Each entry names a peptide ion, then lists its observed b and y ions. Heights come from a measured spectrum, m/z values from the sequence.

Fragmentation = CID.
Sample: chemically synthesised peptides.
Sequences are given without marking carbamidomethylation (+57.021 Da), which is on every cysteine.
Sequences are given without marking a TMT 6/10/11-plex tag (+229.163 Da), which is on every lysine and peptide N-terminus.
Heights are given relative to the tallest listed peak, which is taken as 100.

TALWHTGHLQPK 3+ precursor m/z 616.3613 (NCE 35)
301.197 1 y3++
331.218 2 b1
376.276 19 y1
402.255 3 b2
419.742 5 b5++
426.269 11 y5++
454.779 4 y6++
470.266 9 b6++
473.328 100 y2
498.777 8 b7++
505.303 14 y7++
515.339 10 b3
567.306 45 b8++
573.833 6 y8++
601.387 67 y3
623.848 14 b9++
666.872 7 y9++
687.878 93 b10++
701.418 11 b4
714.471 25 y4
723.414 4 y10++
736.404 3 b11++
758.933 6 y11++
838.477 22 b5
851.530 3 y5
908.552 4 y6
939.525 7 b6
996.546 9 b7
1009.599 3 y7
1133.605 1 b8

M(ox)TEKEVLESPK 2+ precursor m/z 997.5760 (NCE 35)
376.276 37 y1
377.206 7 b1
473.328 100 y2
478.253 1 b2
515.803 4 y7++
547.302 1 b5++
560.361 96 y3
596.836 2 b6++
607.296 6 b3
653.378 3 b7++
689.403 33 y4
694.432 41 y8++
717.899 10 b8++
758.953 12 y9++
761.415 11 b9++
802.487 34 y5
809.477 25 y10++
901.556 33 y6
1030.598 19 y7
1093.596 18 b5
1192.665 21 b6
1305.749 24 b7
1387.856 23 y8
1434.791 92 b8
1516.899 4 y9
1521.823 55 b9
1617.946 11 y10
1618.876 10 b10

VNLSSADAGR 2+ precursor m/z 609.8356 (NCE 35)
175.119 3 y1
303.178 75 y3
329.239 9 b1
418.204 2 y4
443.282 10 b2
489.242 1 y5
556.366 10 b3
576.274 3 y6
643.398 8 b4
663.306 9 y7
730.430 5 b5
776.390 5 y8
801.467 5 b6
890.433 19 y9
916.494 100 b7
987.531 6 b8
1044.552 6 b9

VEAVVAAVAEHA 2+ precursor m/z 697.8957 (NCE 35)
227.114 69 y2
329.239 18 b1
356.156 25 y3
384.206 1 y8++
427.194 53 y4
433.740 1 y9++
458.281 25 b2
526.262 21 y5
529.318 19 b3
533.780 4 y11++
597.299 100 y6
628.387 90 b4
668.336 46 y7
727.455 63 b5
767.405 7 y8
798.492 59 b6
866.473 3 y9
869.529 98 b7
937.510 15 y10
968.598 96 b8
1039.635 51 b9
1066.553 7 y11
1168.677 69 b10

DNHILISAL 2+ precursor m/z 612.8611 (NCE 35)
290.171 4 y3
345.197 4 b1
355.195 36 b4++
403.255 9 y4
411.737 72 b5++
459.240 4 b2
468.279 100 b6++
511.795 36 b7++
516.339 9 y5
547.314 36 b8++
596.299 13 b3
709.383 23 b4
822.467 26 b5
880.525 2 y8
935.551 17 b6

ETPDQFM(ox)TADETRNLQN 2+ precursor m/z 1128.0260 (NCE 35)
359.213 11 b1
460.260 16 b2
644.347 5 y5
654.796 3 y11++
672.340 100 b4
728.330 13 y12++
745.395 21 y6
800.399 11 b5
874.438 47 y7
884.406 5 b13++
898.399 3 y15++
941.428 8 b14++
947.467 13 b6
948.923 5 y16++
989.465 13 y8
997.970 16 b15++
1060.502 8 y9
1061.999 18 b16++
1094.503 8 b7
1161.549 8 y10
1195.550 3 b8
1266.587 5 b9
1308.585 3 y11
1381.614 32 b10
1455.653 3 y12
1510.657 11 b11
1583.712 24 y13
1795.792 8 y15
1896.839 5 y16